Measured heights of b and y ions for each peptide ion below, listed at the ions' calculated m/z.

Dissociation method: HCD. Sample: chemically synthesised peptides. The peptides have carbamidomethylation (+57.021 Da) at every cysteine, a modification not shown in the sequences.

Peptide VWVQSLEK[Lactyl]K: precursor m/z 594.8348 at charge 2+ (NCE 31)
147.1128	253	y1
286.1550	999	b2
295.1814	3	y4²⁺
347.2289	334	y2
385.2234	123	b3
452.2609	19	y7²⁺
476.2715	183	y3
513.2820	24	b4
545.3006	35	y8²⁺
589.3555	120	y4
676.3876	360	y5
804.4462	333	y6
903.5146	979	y7
1089.5939	117	y8

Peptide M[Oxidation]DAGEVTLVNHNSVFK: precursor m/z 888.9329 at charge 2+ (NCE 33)
147.1128	453	y1
263.0696	954	b2
294.1812	436	y2
334.1067	907	b3
391.1282	301	b4
480.2816	160	y4
520.1708	374	b5
594.3246	342	y5
731.3835	337	y6
845.4265	588	y7
944.4948	618	y8
1057.5789	406	y9
1158.6266	999	y10
1257.6949	491	y11
1386.7375	185	y12
1443.7590	324	y13

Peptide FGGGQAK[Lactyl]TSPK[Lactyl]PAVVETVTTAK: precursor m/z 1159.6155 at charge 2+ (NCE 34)
147.1128	182	y1
205.0972	45	b2
218.1499	114	y2
262.1186	41	b3
319.1401	68	b4
319.1976	140	y3
420.2453	261	y4
447.1987	243	b5
518.2358	205	b6
519.3137	76	y5
620.3614	260	y6
718.3519	190	b7
749.4039	262	y7
750.4194	160	y14²⁺
819.3995	107	b8
848.4724	296	y8
906.4316	103	b9
947.5408	115	y9
1003.4843	100	b10
1115.6306	999	y11
1203.6005	93	b11
1315.7467	67	y12
1412.7996	847	y13
1499.8315	503	y14
1600.8793	410	y15
1800.9954	127	y16
1872.0325	39	y17

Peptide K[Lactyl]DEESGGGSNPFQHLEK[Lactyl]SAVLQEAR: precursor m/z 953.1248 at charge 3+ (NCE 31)
175.1190	189	y1
246.1561	290	y2
252.1323	8	y4²⁺
316.1503	999	b2
358.2085	3	y6²⁺
375.1987	130	y3
388.1589	4	b7²⁺
416.6696	5	b8²⁺
437.2431	5	y8²⁺
445.1929	771	b3
460.1856	86	b9²⁺
503.2572	214	y4
537.3011	9	y9²⁺
565.7335	5	b11²⁺
574.2355	338	b4
616.3413	298	y5
639.2676	12	b12²⁺
661.2675	92	b5
715.4097	213	y6
718.2890	51	b6
726.8939	156	y12²⁺
771.8264	29	b14²⁺
775.3104	21	b7
786.4468	178	y7
790.9232	47	y13²⁺
828.3685	13	b15²⁺
864.4574	23	y14²⁺
873.4789	418	y8
892.8897	25	b16²⁺
912.9838	655	y15²⁺
919.3640	16	b9
970.0052	95	y16²⁺
992.9478	21	b17²⁺
1013.5212	67	y17²⁺
1033.4069	49	b10
1036.4637	4	b18²⁺
1042.0320	171	y18²⁺
1070.5427	246	y19²⁺
1071.9823	2	b19²⁺
1073.5950	267	y9
1099.0535	541	y20²⁺
1121.5166	19	b20²⁺
1130.4596	2	b11
1142.5695	605	y21²⁺
1202.6376	361	y10
1207.0907	234	y22²⁺
1271.6121	158	y23²⁺
1315.7216	170	y11
1329.1255	204	y24²⁺
1405.5867	4	b13
1452.7805	197	y12
1542.6455	3	b14
1580.8391	41	y13
1655.7296	4	b15
1727.9075	14	y14
1784.7722	8	b16

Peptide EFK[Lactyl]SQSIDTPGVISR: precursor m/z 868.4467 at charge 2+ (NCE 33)
175.1190	238	y1
262.1510	215	y2
277.1183	33	b2
375.2350	275	y3
474.3035	18	y4
477.2344	409	b3
531.3250	30	y5
564.2664	22	b4
628.3777	876	y6
692.3250	23	b5
729.4254	810	y7
779.3570	21	b6
844.4523	691	y8
957.5364	369	y9
1044.5684	860	y10
1172.6270	320	y11
1205.5685	529	b10
1259.6591	999	y12
1459.7751	90	y13

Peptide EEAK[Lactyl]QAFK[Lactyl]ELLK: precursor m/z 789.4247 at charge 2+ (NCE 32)
147.1128	403	y1
259.0925	269	b2
260.1969	234	y2
365.1743	9	b6²⁺
373.2809	214	y3
502.3235	260	y4
524.8055	14	y8²⁺
530.2457	131	b4
624.8635	10	y9²⁺
702.4396	376	y5
729.3414	62	b6
876.4098	113	b7
920.5452	999	y7
1048.6038	764	y8
1205.5685	12	b9
1248.7198	148	y9
1319.7570	200	y10
1448.7996	11	y11

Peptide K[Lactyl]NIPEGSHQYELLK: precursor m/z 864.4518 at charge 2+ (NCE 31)
147.1128	185	y1
260.1969	60	y2
315.1663	999	b2
373.2809	29	y3
428.2504	392	b3
502.3235	13	y4
532.2620	2	b9²⁺
537.7825	5	y9²⁺
602.3038	15	y10²⁺
613.7936	10	b10²⁺
650.8303	186	y11²⁺
654.3457	14	b5
665.3868	51	y5
678.3149	43	b11²⁺
707.3723	55	y12²⁺
764.3937	7	y13²⁺
791.3990	14	b13²⁺
793.4454	23	y6
798.3992	7	b7
930.5043	30	y7
935.4581	30	b8
1017.5364	12	y8
1063.5167	25	b9
1074.5579	80	y9
1203.6005	56	y10
1226.5801	3	b10
1300.6532	731	y11
1355.6227	19	b11
1413.7373	41	y12
1468.7067	7	b12
1581.7908	16	b13

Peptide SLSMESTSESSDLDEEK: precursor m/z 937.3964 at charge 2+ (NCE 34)
147.1128	999	y1
201.1234	727	b2
276.1554	153	y2
405.1980	79	y3
633.3090	267	y5
748.3359	274	y6
835.3680	98	y7
1051.4426	84	y9

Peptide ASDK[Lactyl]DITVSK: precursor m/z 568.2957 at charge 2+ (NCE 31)
147.1128	849	y1
159.0764	597	b2
234.1448	999	y2
274.1034	100	b3
333.2133	414	y3
402.1927	41	b7²⁺
431.7477	255	y7²⁺
434.2609	617	y4
474.2195	69	b4
489.2611	248	y8²⁺
495.2429	10	b9²⁺
532.7772	92	y9²⁺
547.3450	332	y5
589.2464	145	b5
662.3719	957	y6
702.3304	74	b6
803.3781	119	b7
862.4880	281	y7
977.5150	357	y8
1064.5470	107	y9

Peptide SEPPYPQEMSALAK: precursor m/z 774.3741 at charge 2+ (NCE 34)
147.1128	230	y1
217.0819	114	b2
218.1499	233	y2
314.1347	30	b3
331.2340	78	y3
375.1967	17	y7²⁺
402.2711	27	y4
411.1874	34	b4
487.7524	210	y9²⁺
489.3031	48	y5
569.2841	51	y10²⁺
617.8105	58	y11²⁺
620.3436	54	y6
666.3369	999	y12²⁺
749.3862	37	y7
877.4448	36	y8
974.4976	500	y9
1137.5609	91	y10
1234.6136	155	y11
1331.6664	94	y12

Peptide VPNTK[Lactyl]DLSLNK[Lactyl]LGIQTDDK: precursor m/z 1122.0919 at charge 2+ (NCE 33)
147.1128	315	y1
197.1284	137	b2
262.1397	395	y2
311.1714	169	b3
377.1667	221	y3
412.2191	274	b4
478.2144	510	y4
606.2729	561	y5
677.8643	235	b11²⁺
719.3570	260	y6
727.3621	224	b6
776.3785	999	y7
889.4625	400	y8
1089.5786	278	y9
1203.6216	535	y10
1316.7056	373	y11
1403.7377	575	y12
1467.8053	240	b12
1631.8486	221	y14
1765.9695	191	b15

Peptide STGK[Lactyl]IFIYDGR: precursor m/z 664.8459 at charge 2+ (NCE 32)
175.1190	163	y1
189.0870	168	b2
232.1404	496	y2
246.1084	37	b3
280.1579	7	b5²⁺
347.1674	98	y3
385.6952	6	y6²⁺
446.2245	380	b4
510.2307	314	y4
542.2953	24	y8²⁺
549.2793	16	b9²⁺
559.3086	50	b5
621.3299	5	y10²⁺
623.3148	322	y5
706.3770	20	b6
770.3832	999	y6
883.4672	592	y7
982.5244	2	b8
1083.5834	50	y8
1140.6047	173	y9

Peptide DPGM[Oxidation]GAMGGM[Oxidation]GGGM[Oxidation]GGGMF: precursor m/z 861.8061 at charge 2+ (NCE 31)
166.0863	619	y1
213.0870	305	b2
270.1085	495	b3
297.1267	654	y2
417.1439	409	b4
474.1653	180	b5
545.2025	999	b6
615.2265	96	y6
672.2480	54	y7
676.2429	667	b7
729.2695	29	y8
733.2643	282	b8
786.2909	97	y9
790.2858	167	b9
937.3212	142	b10
994.3427	76	b11
1047.3693	49	y12
1051.3641	126	b12
1108.3856	483	b13
1178.4098	13	y13
1306.4683	47	y15
1426.4855	42	b17

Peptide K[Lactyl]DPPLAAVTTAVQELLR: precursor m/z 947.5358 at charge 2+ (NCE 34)
175.1190	197	y1
288.2030	32	y2
316.1503	115	b2
401.2871	48	y3
413.2031	107	b3
510.2558	61	b4
623.3399	40	b5
658.3882	87	y5
694.3770	73	b6
741.4379	45	y14²⁺
757.4567	103	y6
765.4141	66	b7
789.9643	999	y15²⁺
828.4938	157	y7
864.4825	61	b8
929.5414	176	y8
1030.5891	610	y9
1129.6576	399	y10
1200.6947	500	y11
1271.7318	477	y12
1384.8158	139	y13
1481.8687	270	y14
1578.9214	173	y15